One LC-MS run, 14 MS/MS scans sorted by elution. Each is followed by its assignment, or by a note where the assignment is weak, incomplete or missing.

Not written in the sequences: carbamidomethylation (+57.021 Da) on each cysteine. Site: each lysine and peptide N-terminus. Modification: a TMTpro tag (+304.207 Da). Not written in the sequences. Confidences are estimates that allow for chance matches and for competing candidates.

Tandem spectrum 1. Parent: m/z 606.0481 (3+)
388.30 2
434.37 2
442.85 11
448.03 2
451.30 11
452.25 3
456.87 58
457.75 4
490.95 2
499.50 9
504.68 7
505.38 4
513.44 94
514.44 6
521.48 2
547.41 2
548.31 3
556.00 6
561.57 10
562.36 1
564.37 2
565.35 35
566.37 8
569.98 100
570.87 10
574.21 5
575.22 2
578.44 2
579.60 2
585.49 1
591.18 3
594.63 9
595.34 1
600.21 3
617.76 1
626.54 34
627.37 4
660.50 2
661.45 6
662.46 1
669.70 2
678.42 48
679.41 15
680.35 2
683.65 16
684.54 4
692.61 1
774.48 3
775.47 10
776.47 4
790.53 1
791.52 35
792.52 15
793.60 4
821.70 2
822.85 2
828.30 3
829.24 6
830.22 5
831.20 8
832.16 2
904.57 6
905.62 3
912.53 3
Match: GVISNHLILNK
P(correct): 0.99
Precursor error: -0.2 ppm; Cleavages seen: 7 of 10; Source protein: Matrin-3 (MATR3, P43243); Cleavage: one end was not made by the enzyme
Identified fragments: y1 = 451.30, y1 M+1 = 452.25, b6^2 = 456.87, b7^2 = 513.44, y2-17 = 548.31, y2 = 565.35, y2 M+1 = 566.37, b8^2 = 569.98, y7^2 = 578.44, b9^2 = 626.54, y3 = 678.42, y3 M+1 = 679.41, b10^2 = 683.65, y4-17 = 774.48, b5 = 775.47, b5 M+1 = 776.47, y4 = 791.52, y4 M+1 = 792.52, y5 = 904.57, y5 M+1 = 905.62, b6 = 912.53

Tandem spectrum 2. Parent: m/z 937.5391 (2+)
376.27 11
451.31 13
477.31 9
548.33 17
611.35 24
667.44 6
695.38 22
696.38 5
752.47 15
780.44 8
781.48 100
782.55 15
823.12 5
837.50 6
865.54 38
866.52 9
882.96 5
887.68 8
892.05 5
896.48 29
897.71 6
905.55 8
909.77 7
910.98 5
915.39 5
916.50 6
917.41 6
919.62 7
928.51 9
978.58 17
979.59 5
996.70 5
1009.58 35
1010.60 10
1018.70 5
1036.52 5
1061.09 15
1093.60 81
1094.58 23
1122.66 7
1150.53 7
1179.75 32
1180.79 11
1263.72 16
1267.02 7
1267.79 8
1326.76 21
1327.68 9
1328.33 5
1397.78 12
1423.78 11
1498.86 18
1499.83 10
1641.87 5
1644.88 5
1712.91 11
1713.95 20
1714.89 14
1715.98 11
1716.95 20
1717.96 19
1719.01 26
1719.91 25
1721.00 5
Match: ATAFGILN[+0.9840]GLCK
P(correct): 0.99
Precursor error: +0.4 ppm; Cleavages seen: 11 of 11; Source protein: Synaptic vesicle glycoprotein 2B (SV2B, Q7L1I2)
Identified fragments: b1 = 376.27, y1 = 451.31, b2 = 477.31, b3 = 548.33, y2 = 611.35, a4 = 667.44, b4 = 695.38, b4 M+1 = 696.38, b5 = 752.47, y4 = 781.48, y4 M+1 = 782.55, a6 = 837.50, b6 = 865.54, b6 M+1 = 866.52, y5 = 896.48, parent-18^2 = 928.51, b7 = 978.58, b7 M+1 = 979.59, y6 = 1009.58, y6 M+1 = 1010.60, b8 = 1093.60, b8 M+1 = 1094.58, b9 = 1150.53, y8 = 1179.75, y8 M+1 = 1180.79, b10 = 1263.72, y9 = 1326.76, y9 M+1 = 1327.68, y10 = 1397.78, b11 = 1423.78, y11 = 1498.86, y11 M+1 = 1499.83

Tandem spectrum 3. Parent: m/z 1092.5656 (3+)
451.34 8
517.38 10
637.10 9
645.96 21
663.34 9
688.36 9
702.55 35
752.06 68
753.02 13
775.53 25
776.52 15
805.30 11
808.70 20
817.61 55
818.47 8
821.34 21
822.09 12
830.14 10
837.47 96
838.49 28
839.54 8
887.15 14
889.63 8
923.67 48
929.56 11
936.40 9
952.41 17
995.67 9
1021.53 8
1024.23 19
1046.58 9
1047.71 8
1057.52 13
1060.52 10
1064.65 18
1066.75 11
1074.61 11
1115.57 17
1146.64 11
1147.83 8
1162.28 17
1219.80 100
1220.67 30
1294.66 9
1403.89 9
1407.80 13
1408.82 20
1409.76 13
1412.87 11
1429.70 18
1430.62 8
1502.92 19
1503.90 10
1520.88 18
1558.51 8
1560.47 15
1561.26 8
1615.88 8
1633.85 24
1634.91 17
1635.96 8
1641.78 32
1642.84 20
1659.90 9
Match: RVLECLASGIVMPDGSGIYDPCEK selected as M+1
P(correct): 0.99
Cleavages seen: 14 of 23; Source protein: Interleukin enhancer-binding factor 3 (ILF3, Q12906)
Identified fragments: y1 = 451.34, b9^2 = 645.96, b10^2 = 702.55, b11^2 = 752.06, b12-18^2 = 808.70, b12^2 = 817.61, y12^2 = 821.34, y4 = 837.47, y4 M+1 = 838.49, y13^2 = 887.15, b14^2 = 923.67, y14^2 = 936.40, y5 = 952.41, b16^2 = 995.67, y16^2 = 1021.53, b17^2 = 1024.23, y6 = 1115.57, b7 = 1146.64, b7 M+1 = 1147.83, b19^2 = 1162.28, b20^2 = 1219.80, b10 or b23-18^2 = 1403.89, y23^2 = 1407.80, b23^2 = 1412.87, y10 = 1429.70, y10 M+1 = 1430.62, b11 = 1502.92, b11 M+1 = 1503.90, b12-18 = 1615.88, b12 = 1633.85, b12 M+1 = 1634.91, y12 = 1641.78, y12 M+1 = 1642.84

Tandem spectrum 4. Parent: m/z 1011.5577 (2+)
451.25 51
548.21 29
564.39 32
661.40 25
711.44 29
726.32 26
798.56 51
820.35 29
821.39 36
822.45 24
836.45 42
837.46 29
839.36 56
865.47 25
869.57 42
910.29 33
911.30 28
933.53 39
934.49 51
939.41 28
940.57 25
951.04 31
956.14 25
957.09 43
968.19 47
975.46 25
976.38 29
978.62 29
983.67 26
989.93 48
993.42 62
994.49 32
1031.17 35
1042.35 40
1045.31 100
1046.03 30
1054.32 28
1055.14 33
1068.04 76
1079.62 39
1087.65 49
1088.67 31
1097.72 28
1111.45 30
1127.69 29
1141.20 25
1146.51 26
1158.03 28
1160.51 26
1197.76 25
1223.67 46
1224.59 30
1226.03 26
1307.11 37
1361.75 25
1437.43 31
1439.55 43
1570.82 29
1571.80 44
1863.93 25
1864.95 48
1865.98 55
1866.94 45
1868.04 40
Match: GGELCLSMASFLK selected as M+1
P(correct): 0.99
Cleavages seen: 9 of 12
Identified fragments: y1 = 451.25, b3 = 548.21, y2 = 564.39, b4 = 661.40, y3 = 711.44, y4 = 798.56, b5 = 821.39, b5 M+1 = 822.45, y5 = 869.57, b6 = 934.49, y6-17 = 983.67, y7 = 1087.65, y7 M+1 = 1088.67, b9 = 1223.67, b9 M+1 = 1224.59, b12 = 1570.82

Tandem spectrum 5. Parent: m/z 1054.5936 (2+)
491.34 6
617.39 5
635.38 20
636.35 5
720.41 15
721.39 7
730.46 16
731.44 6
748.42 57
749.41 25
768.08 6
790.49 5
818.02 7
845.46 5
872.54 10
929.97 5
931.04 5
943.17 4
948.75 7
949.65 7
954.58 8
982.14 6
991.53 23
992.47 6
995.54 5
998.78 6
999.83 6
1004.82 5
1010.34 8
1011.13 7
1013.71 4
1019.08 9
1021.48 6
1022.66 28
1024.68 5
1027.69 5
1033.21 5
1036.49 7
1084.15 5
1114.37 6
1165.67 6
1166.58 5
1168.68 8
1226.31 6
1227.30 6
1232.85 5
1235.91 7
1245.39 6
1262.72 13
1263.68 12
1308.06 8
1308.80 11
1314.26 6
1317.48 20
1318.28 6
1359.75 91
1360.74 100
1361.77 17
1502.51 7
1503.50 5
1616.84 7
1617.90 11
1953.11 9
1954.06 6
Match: WGSLPPPGGLGGPWVAVR selected as M+1
P(correct): 0.90
Cleavages seen: 6 of 17; Source protein: Probable N-acetyltransferase 14 (NAT14, Q8WUY8)
Identified fragments: b1 = 491.34, b3-18 = 617.39, b3 = 635.38, b3 M+1 = 636.35, a4 = 720.41, b4-18 = 730.46, b4 = 748.42, b4 M+1 = 749.41, b5 = 845.46, y9 = 954.58, b7-18 = 1021.48, y12 = 1165.67, y12 M+1 = 1166.58, y13 = 1262.72, y13 M+1 = 1263.68, y14 = 1359.75, y17 = 1616.84

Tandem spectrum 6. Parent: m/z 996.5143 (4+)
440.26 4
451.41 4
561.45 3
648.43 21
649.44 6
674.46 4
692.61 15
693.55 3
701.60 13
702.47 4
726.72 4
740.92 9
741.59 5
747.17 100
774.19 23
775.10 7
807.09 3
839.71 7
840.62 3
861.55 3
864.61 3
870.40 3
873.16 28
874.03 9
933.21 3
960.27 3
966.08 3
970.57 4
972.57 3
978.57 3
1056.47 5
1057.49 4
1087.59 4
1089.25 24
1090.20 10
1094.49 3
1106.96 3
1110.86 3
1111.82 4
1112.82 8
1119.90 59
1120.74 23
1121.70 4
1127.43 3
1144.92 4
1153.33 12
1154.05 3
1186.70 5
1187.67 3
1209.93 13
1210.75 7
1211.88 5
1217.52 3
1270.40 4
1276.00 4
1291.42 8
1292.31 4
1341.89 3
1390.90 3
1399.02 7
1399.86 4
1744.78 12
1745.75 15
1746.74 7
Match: MVIPGGIDVNTYLQKPSQGM[+15.9949]TAADDFFQGTR selected as M+1
P(correct): 0.98
Cleavages seen: 14 of 30; Source protein: Dihydropyrimidinase-related protein 1 (CRMP1, Q14194)
Identified fragments: b3 = 648.43, b3 M+1 = 649.44, b11^2 = 701.60, b15^3 = 747.17, y7 = 870.40, y16^2 = 873.16, b7 = 972.57, y9 = 1056.47, y9 M+1 = 1057.49, b8 = 1087.59, y17^2 = 1089.25, b15^2 = 1119.90, y10 = 1127.43, y18^2 = 1153.33, b9 = 1186.70, b9 M+1 = 1187.67, y19^2 = 1209.93, b18^2 = 1276.00, y20^2 = 1291.42, y21^2 = 1341.89, y22^2 = 1399.02, y16 = 1744.78, y16 M+1 = 1745.75

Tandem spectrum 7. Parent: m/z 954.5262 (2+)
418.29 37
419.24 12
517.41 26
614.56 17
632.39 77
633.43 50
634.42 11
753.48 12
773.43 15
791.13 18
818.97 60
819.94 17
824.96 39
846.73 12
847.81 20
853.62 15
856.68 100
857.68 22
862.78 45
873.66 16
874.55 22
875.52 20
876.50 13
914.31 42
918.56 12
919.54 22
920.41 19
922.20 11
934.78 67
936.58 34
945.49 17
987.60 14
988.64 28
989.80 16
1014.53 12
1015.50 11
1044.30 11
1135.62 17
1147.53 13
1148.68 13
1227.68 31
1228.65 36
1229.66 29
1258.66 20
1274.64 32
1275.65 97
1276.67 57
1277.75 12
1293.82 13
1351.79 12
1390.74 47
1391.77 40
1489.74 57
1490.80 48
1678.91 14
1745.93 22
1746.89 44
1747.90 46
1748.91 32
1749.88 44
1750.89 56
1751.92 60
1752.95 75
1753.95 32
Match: LVDQN[+0.9840]IFSFYLSR selected as M+1
P(correct): 0.55
Identified fragments: b1 = 418.29, b1 M+1 = 419.24, b2 = 517.41, b3 = 632.39, b5 = 875.52, b5 M+1 = 876.50, y7 = 919.54, b6 = 988.64, b6 M+1 = 989.80, y8-18 = 1014.53, b7 = 1135.62, y9 = 1147.53, y10-17 = 1258.66, y10 = 1275.65, y10 M+1 = 1276.67, b9-18 = 1351.79, y11 = 1390.74, y11 M+1 = 1391.77, y12 = 1489.74, y12 M+1 = 1490.80

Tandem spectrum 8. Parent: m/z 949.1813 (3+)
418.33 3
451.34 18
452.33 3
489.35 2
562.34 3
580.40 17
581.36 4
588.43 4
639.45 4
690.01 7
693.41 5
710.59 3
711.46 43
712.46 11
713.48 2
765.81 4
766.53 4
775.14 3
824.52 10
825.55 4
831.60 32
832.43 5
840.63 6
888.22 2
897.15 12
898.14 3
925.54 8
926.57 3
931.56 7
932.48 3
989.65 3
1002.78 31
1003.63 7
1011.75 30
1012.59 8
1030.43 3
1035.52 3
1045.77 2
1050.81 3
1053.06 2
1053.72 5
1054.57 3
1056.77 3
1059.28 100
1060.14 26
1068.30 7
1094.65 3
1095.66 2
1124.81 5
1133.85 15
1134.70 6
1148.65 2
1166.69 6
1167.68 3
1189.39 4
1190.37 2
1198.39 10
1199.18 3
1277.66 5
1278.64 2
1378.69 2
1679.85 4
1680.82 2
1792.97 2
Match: IAVGSCNGDVTSTILQTIMEK
P(correct): 0.99
Precursor error: -0.0 ppm; Cleavages seen: 12 of 20; Source protein: 26S proteasome non-ATPase regulatory subunit 2 (PSMD2, Q13200); Cleavage: one end was not made by the enzyme
Identified fragments: b1 = 418.33, y1 = 451.34, y1 M+1 = 452.33, b2 = 489.35, y2-18 = 562.34, y2 = 580.40, y2 M+1 = 581.36, b3 = 588.43, b10^2 = 639.45, b11^2 = 690.01, y3-18 = 693.41, y3 = 711.46, y3 M+1 = 712.46, y4 = 824.52, b14-18^2 = 831.60, b14^2 = 840.63, b15^2 = 897.15, y5 = 925.54, y5 M+1 = 926.57, b17-18^2 = 1002.78, b17^2 = 1011.75, y6 = 1053.72, y6 M+1 = 1054.57, b18-18^2 = 1059.28, b18^2 = 1068.30, b19^2 = 1133.85, y7-18 = 1148.65, y7 = 1166.69, y7 M+1 = 1167.68, b20^2 = 1198.39, b10 = 1277.66, b10 M+1 = 1278.64, b11 = 1378.69, b14 = 1679.85, b14 M+1 = 1680.82, b15 = 1792.97

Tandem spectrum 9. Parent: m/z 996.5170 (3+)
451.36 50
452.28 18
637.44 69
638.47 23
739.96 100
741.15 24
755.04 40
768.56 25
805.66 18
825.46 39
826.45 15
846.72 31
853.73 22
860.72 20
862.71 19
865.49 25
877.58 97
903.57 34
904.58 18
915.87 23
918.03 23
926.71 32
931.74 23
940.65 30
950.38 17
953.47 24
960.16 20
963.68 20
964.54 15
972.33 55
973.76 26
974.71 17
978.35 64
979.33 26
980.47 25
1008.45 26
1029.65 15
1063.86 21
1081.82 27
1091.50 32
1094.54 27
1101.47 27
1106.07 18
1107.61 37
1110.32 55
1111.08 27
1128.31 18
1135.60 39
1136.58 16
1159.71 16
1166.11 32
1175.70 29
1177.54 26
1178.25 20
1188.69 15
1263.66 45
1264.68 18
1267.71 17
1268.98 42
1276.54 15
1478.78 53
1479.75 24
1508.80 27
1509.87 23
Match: ECGTIIEGVNTPYLYFGMWK selected as M+1
P(correct): 0.99
Cleavages seen: 10 of 19; Source protein: Lysine-specific demethylase 4B (KDM4B, O94953)
Identified fragments: y1 = 451.36, y1 M+1 = 452.28, y2 = 637.44, y2 M+1 = 638.47, b11^2 = 739.96, y9^2 = 755.04, y3 = 768.56, y10^2 = 805.66, y4 = 825.46, y4 M+1 = 826.45, y11^2 = 862.71, b5 = 865.49, b14^2 = 926.71, y13^2 = 940.65, b16^2 = 1081.82, b7 = 1107.61, b17^2 = 1110.32, y6 = 1135.60, y6 M+1 = 1136.58, y17-18^2 = 1159.71, b18^2 = 1175.70, b9 = 1263.66, b9 M+1 = 1264.68, b19^2 = 1268.98, b11 = 1478.78, b11 M+1 = 1479.75, y9 = 1508.80, y9 M+1 = 1509.87

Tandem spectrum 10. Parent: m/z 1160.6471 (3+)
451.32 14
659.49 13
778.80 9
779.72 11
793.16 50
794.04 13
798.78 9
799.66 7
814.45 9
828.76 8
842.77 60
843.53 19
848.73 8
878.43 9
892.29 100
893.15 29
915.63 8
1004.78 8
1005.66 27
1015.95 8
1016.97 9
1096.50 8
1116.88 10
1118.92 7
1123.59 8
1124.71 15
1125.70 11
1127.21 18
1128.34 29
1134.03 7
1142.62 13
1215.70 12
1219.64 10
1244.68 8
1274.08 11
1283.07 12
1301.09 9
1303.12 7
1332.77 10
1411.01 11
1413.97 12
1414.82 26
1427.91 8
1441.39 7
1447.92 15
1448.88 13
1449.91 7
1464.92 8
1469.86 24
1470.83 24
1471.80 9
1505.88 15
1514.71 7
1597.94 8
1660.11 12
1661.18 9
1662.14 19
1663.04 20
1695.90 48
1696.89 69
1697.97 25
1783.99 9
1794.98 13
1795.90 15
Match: AALVGGTTMIIDHVVPEPGSSLLTSFEK selected as M+2
P(correct): 0.99
Cleavages seen: 11 of 27; Source protein: Dihydropyrimidinase-related protein 1 (CRMP1, Q14194)
Identified fragments: y1 = 451.32, b4 = 659.49, b13^2 = 793.16, y4 = 814.45, b14^2 = 842.77, y13^2 = 848.73, b15^2 = 892.29, y5 = 915.63, y16^2 = 1015.95, b20-18^2 = 1116.88, y7-18 = 1123.59, y7-17 = 1124.71, b10 = 1219.64, y21^2 = 1303.12, b11 or b24^2 = 1332.77, b12 = 1447.92, b12 M+1 = 1448.88, y11 = 1469.86, y11 M+1 = 1470.83, b27^2 = 1514.71, y13 = 1695.90, y14 = 1794.98, y14 M+1 = 1795.90

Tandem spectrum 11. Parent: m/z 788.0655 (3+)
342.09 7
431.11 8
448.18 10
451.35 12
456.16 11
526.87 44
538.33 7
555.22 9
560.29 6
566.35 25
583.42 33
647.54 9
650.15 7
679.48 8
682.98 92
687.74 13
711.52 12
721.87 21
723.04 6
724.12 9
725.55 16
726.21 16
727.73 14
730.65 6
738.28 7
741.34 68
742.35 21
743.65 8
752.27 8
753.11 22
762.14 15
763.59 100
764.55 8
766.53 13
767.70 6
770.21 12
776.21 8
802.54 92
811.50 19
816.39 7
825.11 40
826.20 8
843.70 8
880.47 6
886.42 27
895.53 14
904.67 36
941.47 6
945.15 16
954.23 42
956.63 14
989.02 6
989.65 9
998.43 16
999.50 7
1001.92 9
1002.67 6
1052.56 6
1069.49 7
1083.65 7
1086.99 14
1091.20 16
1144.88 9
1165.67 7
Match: ANYLSQALQAGTVWVNCY
P(correct): 0.90
Precursor error: -0.1 ppm; Cleavages seen: 12 of 17; Source protein: Aldehyde dehydrogenase, mitochondrial (ALDH2, P05091); Cleavage: one end was not made by the enzyme
Identified fragments: y2 = 342.09, y3 = 456.16, y4-17 = 538.33, y4 = 555.22, b8^2 = 583.42, b9^2 = 647.54, b10^2 = 682.98, b11^2 = 711.52, y5 = 741.34, y5 M+1 = 742.35, b12-18^2 = 753.11, b12^2 = 762.14, b4 = 766.53, b4 M+1 = 767.70, b13-18^2 = 802.54, b13^2 = 811.50, b14-18^2 = 895.53, b14^2 = 904.67, y7 = 941.47, b15-18^2 = 945.15, b15^2 = 954.23, y8 = 998.43, y8 M+1 = 999.50, b7 = 1052.56, y9 = 1069.49, b17^2 = 1091.20, b8 = 1165.67

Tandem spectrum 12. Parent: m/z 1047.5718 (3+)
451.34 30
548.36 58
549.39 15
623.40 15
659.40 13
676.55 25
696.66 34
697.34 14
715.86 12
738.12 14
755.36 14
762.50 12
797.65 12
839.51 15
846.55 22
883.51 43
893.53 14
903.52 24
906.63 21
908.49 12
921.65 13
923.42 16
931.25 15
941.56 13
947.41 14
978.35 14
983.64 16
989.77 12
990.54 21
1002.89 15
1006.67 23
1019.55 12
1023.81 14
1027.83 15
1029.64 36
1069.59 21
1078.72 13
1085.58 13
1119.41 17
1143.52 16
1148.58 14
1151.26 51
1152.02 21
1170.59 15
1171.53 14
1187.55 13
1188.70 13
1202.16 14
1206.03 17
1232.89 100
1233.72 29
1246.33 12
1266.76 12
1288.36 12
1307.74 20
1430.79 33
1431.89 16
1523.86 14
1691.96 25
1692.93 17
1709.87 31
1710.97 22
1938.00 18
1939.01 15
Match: EDLQISWSFISVPEMAVNIQPK selected as M+1
P(correct): 0.90
Cleavages seen: 7 of 21; Source protein: C2 domain-containing protein 2 (C2CD2, Q9Y426)
Identified fragments: y1 = 451.34, y2 = 548.36, y2 M+1 = 549.39, y3-17 = 659.40, y3 = 676.55, y10^2 = 715.86, b10^2 or a4 = 762.50, b12-18^2 = 846.55, y5 or b5 = 903.52, b6 = 990.54, b16^2 = 1069.59, y17^2 or b17^2 = 1119.41, a7 = 1148.58, b19^2 = 1232.89, y10 = 1430.79, y10 M+1 = 1431.89, b10 = 1523.86, b12 = 1709.87, b12 M+1 = 1710.97

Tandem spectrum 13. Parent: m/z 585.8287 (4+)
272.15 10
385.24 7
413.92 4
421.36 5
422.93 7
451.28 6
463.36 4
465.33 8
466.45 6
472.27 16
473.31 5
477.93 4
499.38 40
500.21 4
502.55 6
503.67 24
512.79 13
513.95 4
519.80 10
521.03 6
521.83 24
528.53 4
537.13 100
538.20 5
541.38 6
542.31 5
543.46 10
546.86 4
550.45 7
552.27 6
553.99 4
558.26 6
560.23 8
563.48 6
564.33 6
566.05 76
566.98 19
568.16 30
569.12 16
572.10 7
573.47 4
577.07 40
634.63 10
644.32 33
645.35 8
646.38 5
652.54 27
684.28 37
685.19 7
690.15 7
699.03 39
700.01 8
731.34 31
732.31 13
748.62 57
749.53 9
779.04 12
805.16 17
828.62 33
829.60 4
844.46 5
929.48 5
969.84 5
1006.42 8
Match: DGHNLISLLEVLSGDSLPR selected as M+1
P(correct): 0.99
Cleavages seen: 8 of 18; Source protein: Plectin (PLEC, Q15149)
Identified fragments: y2 = 272.15, y3 = 385.24, y4 = 472.27, y4 M+1 = 473.31, y10^2 = 537.13, b9^2 = 634.63, y6 = 644.32, y6 M+1 = 645.35, b10^2 = 699.03, y7 = 731.34, y7 M+1 = 732.31, b11^2 = 748.62, b12^2 = 805.16, y8 = 844.46

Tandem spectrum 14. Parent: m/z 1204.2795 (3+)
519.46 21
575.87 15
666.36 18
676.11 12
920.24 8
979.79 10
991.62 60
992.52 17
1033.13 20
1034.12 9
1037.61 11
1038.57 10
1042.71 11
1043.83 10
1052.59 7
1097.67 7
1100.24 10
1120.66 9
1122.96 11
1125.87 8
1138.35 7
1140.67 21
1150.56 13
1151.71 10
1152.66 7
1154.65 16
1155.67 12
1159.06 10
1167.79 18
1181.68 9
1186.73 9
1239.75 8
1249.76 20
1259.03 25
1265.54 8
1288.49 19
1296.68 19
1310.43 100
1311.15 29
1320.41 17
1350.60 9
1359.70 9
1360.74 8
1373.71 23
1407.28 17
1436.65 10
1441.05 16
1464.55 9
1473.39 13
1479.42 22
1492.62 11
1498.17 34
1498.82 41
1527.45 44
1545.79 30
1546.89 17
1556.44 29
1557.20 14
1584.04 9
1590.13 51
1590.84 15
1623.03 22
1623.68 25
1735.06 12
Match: LLFSAESFCWPEWGLAEQYPEVGTGK selected as M+1
P(correct): 0.90
Cleavages seen: 9 of 25; Source protein: Multifunctional procollagen lysine hydroxylase and glycosyltransferase LH3 (PLOD3, O60568)
Identified fragments: y4 = 666.36, y14^2 = 920.24, b13^2 = 979.79, y7 = 991.62, y7 M+1 = 992.52, y16^2 = 1033.13, b7 = 1052.59, b16^2 = 1100.24, y8 = 1154.65, y8 M+1 = 1155.67, b8-18 = 1181.68, y9-17 = 1265.54, b19^2 = 1310.43, b9 = 1359.70, b9 M+1 = 1360.74, b10 = 1545.79, b10 M+1 = 1546.89

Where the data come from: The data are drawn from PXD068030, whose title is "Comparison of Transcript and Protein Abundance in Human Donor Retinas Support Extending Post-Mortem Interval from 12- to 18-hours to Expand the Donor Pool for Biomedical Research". In terms of species, the sample is from Homo sapiens. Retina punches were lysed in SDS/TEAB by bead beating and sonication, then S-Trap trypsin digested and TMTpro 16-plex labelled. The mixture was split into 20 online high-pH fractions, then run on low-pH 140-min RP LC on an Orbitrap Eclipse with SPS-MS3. Conditions of this sample: material: retina (macular punch inferior to fovea); mixed in multiplex: post-mortem interval 12 h and 18 h, 7 donors; fraction: high pH fraction 33% acetonitrile. Proteolysis: trypsin. Measured on Orbitrap Eclipse (CID). MS2 resolution: low (0.5 m/z tolerance).